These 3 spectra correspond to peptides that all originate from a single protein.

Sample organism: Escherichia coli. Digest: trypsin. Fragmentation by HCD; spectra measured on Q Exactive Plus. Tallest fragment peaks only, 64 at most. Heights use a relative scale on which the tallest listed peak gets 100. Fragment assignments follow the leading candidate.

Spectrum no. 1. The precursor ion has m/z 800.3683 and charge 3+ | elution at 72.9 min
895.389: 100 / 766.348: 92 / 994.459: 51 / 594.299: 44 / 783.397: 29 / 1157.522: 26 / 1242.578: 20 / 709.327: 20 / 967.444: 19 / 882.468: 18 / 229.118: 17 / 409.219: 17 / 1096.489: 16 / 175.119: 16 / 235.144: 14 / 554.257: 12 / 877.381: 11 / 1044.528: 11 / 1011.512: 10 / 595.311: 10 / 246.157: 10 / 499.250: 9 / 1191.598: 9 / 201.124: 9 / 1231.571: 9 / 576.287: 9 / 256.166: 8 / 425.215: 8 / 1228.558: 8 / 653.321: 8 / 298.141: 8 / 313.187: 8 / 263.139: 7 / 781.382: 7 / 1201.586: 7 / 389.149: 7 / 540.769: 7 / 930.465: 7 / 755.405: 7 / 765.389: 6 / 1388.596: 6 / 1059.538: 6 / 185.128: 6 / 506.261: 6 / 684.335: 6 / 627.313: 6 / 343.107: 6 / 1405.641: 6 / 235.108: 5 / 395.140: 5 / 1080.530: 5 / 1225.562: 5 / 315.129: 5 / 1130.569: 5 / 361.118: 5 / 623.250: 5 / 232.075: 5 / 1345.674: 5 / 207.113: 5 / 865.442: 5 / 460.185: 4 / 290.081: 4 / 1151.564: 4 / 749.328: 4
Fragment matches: y(1)+ (175.119), y(2)+ (246.157), y(3)+ (409.219), y(5)+ (594.299), y(6)+ (709.327), y(7)+ (766.348), y(8)+ (895.389), y(9)+ (994.459), y(10)+ (1157.522), y(11)+ (1228.558), y(12)+ (1388.596), b(2)+ (185.128), b(3)+ (313.187), b(5)+ (499.250), b(6)+ (627.313), b(7)+ (684.335), b(8)+ (783.397), b(9)+ (882.468), b(10)+ (1011.512), b(12)+ (1242.578), b(13)+ (1405.641), y(7)-NH3+ (749.328), y(8)-H2O+ (877.381), b(8)-H2O+ (765.389), b(9)-NH3+ (865.442), b(12)-NH3+ (1225.562), a(8)+ (755.405), internal-VE-CO (201.124), internal-AY-CO (207.113), internal-VE (229.118), internal-C(cam)A (232.075), internal-AY (235.108), internal-YV-CO (235.144), internal-GVV (256.166), internal-YV (263.139), internal-EC(cam) (290.081), internal-QGE (315.129), internal-EC(cam)A-H2O (343.107), internal-EC(cam)A (361.118), internal-VEC(cam) (389.149), internal-C(cam)AY (395.140), internal-VEC(cam)A (460.185)
Interpretation: ALQGEQGVVEC(cam)AYVEGDGQYAR
Confidence in the match: 0.99
Not ruled out: -

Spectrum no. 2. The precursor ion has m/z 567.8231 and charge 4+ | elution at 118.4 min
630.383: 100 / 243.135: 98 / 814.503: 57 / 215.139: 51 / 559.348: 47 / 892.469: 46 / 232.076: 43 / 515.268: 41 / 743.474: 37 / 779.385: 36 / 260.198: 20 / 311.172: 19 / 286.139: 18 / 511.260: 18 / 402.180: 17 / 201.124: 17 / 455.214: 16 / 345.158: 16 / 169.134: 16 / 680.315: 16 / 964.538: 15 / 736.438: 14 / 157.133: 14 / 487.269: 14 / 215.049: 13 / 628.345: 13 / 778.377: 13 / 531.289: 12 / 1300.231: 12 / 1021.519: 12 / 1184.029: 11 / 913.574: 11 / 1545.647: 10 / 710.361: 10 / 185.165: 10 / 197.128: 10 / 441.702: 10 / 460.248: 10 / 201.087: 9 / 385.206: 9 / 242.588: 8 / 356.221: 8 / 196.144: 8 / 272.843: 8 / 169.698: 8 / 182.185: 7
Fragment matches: y(2)+ (260.198), y(5)+ (559.348), y(6)+ (630.383), y(7)+ (743.474), y(8)+ (814.503), y(9)+ (913.574), b(2)+ (232.076), b(3)+ (345.158), b(4)+ (402.180), b(5)+ (515.268), b(6)+ (628.345), a(5)+ (487.269), internal-NPV (311.172)
Interpretation: AC(cam)IGIITNPVNTTVAIAAEVLK
Confidence in the match: 0.99
Not ruled out: -

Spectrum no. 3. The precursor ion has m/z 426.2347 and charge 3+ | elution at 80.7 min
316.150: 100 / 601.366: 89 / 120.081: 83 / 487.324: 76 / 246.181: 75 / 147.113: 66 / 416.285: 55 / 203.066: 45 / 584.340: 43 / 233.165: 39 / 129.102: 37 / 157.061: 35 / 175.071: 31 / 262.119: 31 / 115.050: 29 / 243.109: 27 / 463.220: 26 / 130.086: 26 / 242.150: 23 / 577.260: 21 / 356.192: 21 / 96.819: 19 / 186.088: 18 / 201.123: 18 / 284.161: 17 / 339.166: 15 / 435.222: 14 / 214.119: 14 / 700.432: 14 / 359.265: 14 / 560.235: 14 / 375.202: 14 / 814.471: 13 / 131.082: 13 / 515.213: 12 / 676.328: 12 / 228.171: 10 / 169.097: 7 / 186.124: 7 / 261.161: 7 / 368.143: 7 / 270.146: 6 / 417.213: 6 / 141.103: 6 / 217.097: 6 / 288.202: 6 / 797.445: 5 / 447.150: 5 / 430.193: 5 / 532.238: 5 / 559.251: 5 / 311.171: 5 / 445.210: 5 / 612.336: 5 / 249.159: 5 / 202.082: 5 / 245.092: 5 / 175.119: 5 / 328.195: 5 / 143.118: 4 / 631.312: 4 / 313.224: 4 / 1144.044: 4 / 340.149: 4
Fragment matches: y(1)+ (147.113), y(2)+ (246.181), y(3)+ (359.265), y(4)+ (416.285), y(5)+ (487.324), y(6)+ (601.366), y(7)+ (700.432), y(8)+ (814.471), b(2)+ (203.066), b(3)+ (316.150), b(4)+ (463.220), b(5)+ (577.260), b(6)+ (676.328), y(1)-H2O+ (129.102), y(1)-NH3+ (130.086), y(2)-H2O+ (228.171), y(6)-NH3+ (584.340), y(8)-NH3+ (797.445), b(4)-H2O+ (445.210), b(5)-H2O+ (559.251), b(5)-NH3+ (560.235), a(2)+ (175.071), a(4)+ (435.222), internal-NA (186.088), internal-NV-CO (186.124), internal-NV (214.119), internal-LF-CO (233.165), internal-AGI (242.150), internal-NAG (243.109), internal-LF (261.161), internal-FN (262.119), internal-NAGI (356.192), internal-LFN (375.202), imm F (120.081)
Interpretation: SDLFNVNAGIVK
Confidence in the match: 0.99
Not ruled out: -

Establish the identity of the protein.
Malate dehydrogenase (mdh, P61891).

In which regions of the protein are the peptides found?
SDLFNVNAGIVK (88-99), ACIGIITNPVNTTVAIAAEVLK (112-133), ALQGEQGVVECAYVEGDGQYAR (241-262).

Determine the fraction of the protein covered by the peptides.
They cover 56 of 312 residues (18%).